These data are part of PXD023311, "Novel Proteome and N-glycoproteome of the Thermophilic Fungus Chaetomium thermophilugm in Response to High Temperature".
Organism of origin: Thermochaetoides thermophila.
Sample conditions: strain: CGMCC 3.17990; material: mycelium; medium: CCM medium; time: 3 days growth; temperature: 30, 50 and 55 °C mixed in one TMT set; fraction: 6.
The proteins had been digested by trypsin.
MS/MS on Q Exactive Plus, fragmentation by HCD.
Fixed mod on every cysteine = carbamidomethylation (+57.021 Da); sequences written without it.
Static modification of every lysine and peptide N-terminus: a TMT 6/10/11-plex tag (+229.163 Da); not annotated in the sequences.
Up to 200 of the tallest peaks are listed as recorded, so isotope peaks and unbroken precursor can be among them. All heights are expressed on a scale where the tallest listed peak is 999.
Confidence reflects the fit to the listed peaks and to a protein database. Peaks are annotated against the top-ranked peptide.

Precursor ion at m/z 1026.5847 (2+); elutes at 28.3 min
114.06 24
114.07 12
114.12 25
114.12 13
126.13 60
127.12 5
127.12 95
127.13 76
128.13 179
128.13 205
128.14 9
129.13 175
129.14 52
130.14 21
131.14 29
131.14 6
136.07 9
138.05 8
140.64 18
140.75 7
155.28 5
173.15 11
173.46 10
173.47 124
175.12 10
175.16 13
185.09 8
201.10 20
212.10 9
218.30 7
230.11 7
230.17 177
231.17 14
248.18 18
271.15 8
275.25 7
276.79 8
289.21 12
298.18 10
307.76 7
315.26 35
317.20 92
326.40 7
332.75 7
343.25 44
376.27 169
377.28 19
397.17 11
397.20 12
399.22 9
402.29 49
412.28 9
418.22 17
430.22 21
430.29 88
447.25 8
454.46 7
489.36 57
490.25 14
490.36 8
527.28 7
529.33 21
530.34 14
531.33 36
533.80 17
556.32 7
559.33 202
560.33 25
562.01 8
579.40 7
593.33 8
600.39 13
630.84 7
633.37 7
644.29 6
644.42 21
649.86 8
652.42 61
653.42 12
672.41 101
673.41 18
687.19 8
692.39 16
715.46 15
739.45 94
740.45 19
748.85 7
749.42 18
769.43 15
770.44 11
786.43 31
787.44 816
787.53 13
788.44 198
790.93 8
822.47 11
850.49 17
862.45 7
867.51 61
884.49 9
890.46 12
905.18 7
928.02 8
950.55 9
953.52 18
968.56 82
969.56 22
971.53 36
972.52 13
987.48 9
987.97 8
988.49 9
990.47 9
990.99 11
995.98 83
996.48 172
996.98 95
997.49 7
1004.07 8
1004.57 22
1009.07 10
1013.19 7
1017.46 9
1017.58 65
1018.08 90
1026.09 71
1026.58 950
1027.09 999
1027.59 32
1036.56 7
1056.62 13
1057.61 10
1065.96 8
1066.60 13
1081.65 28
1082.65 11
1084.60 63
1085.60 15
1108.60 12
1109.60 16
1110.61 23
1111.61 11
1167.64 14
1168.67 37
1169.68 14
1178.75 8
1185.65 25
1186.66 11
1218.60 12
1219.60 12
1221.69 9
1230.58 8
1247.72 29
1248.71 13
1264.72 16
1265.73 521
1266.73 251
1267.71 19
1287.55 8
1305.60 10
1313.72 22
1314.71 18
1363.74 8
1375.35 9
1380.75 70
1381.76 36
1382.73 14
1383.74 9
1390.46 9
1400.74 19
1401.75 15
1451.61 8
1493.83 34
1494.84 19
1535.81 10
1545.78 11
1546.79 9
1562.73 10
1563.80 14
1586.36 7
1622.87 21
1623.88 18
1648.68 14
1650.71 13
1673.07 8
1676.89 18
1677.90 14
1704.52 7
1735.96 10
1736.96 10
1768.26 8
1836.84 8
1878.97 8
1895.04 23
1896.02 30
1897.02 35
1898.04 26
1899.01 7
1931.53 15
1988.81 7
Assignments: 1027.09 is prec++ isotope, 1026.58 is prec++, 787.44 is b5, 1265.73 is y9, 1266.73 is y9 isotope, 128.13 is reporter, 559.33 is b3, 788.44 is b5 isotope, 128.13 is reporter, 230.17 is whole tag, 129.13 is reporter, 376.27 is y1, 672.41 is b4, 127.12 is reporter, 739.45 is y4, 317.20 is b1, 1018.08 is prec-NH3++, 430.29 is b2, 968.56 is y6, 127.13 is reporter, 1380.75 is y10, 1017.58 is prec-H2O++, 1084.60 is b8, 867.51 is y5, 652.42 is y3, 126.13 is reporter, 489.36 is y2, 129.14 is reporter, 402.29 is a2, 1168.67 is y8, 531.33 is a3, 1381.76 is y10 isotope, 971.53 is b7, 1493.83 is y11, 1027.59 is prec++ 2nd isotope, 131.14 is reporter, 1247.72 is y9-H2O, 1081.65 is y7, 1185.65 is b9, 560.33 is b3 isotope, 1313.72 is b10, 969.56 is y6 isotope, 130.14 is reporter, 1622.87 is y12, 644.42 is a4, 1494.84 is y11 isotope, 740.45 is y4 isotope, 377.28 is y1 isotope, 1400.74 is b11, 953.52 is b7-H2O, 1676.89 is b13, 1314.71 is b10 isotope, 1623.88 is y12 isotope, 673.41 is b4 isotope, 850.49 is y5-NH3, 1085.60 is b8 isotope, 769.43 is b5-H2O, 1401.75 is b11 isotope, 1382.73 is b11-H2O, 1167.64 is b9-H2O, 1563.80 is b12, 1169.68 is y8 isotope, 231.17 is whole tag isotope, 1677.90 is b13 isotope, 1066.60 is b8-H2O, 972.52 is b7 isotope, 653.42 is y3 isotope, 289.21 is a1, 1186.66 is b9 isotope, 770.44 is b5-H2O isotope, 1082.65 is y7 isotope, 1545.78 is b12-H2O, 1735.96 is y13, 1736.96 is y13 isotope, 298.18 is internal PSL, 1535.81 is a12, 1383.74 is b11-H2O isotope, 212.10 is internal TQ-H2O, 136.07 is Y immonium, 399.22 is internal PSLT, 412.28 is b2-H2O, 950.55 is y6-H2O, 884.49 is b6, 128.14 is reporter, 1546.79 is b12-H2O isotope, 185.09 is internal PS, 490.36 is y2 isotope, 230.11 is internal TQ, 633.37 is y9++, 131.14 is reporter, 127.12 is reporter
Best candidate: SIELDPSLTQSYIK
Estimated confidence: very strong
Lower-ranked matches: none in contention
Mods: only the fixed ones
Molecular formula: C87[13C]8H156N18[15N]2O29
Precursor error: -0.4 ppm
Intensity explained: 80%
Bond coverage: 13 of 13
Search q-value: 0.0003
Source protein: Mitochondrial import receptor subunit-like protein (CTHT_0062880, G0SE88)
Protein positions: 361-374
Organism: Chaetomium thermophilum
Measured neutral mass: 2051.155 Da
Residues the ladder does not order: none